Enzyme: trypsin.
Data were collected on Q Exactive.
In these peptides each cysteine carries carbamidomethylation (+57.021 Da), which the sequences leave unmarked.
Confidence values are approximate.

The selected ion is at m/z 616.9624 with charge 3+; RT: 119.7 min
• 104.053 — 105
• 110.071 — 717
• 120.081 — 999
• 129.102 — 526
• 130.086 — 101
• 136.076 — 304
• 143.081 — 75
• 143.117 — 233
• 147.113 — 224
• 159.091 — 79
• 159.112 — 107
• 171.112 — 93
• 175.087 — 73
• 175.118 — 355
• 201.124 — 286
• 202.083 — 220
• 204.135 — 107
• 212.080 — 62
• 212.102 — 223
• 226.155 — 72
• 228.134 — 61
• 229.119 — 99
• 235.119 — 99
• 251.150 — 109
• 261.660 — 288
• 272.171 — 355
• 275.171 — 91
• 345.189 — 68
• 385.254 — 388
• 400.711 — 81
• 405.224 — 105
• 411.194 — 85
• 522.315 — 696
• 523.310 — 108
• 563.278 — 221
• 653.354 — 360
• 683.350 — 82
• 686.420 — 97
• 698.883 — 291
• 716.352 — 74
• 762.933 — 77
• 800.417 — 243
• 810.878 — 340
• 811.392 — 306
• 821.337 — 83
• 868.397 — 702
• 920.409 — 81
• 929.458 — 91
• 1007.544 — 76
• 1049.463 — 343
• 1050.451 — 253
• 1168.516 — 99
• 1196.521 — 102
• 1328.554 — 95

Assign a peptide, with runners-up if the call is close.
IDGDREYAEFMHLPR
Estimated confidence: high, 99%

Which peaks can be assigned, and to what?
175.118: y1 | 272.171: y2 | 385.254: y3 | 522.315: y4 | 261.660: y4^2+ | 653.354: y5 | 800.417: y6 | 400.711: y6^2+ | 929.458: y7 | 810.878: y13^2+ | 868.397: y14^2+ | 229.119: b2 | 920.409: b8 | 1049.463: b9 | 1196.521: b10 | 716.352: y11-NH3^2+ | 201.124: a2 | 251.150: int HL | 104.053: immonium M | 110.071: immonium H | 120.081: immonium F | 136.076: immonium Y

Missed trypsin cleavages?
1 left uncut: after R5.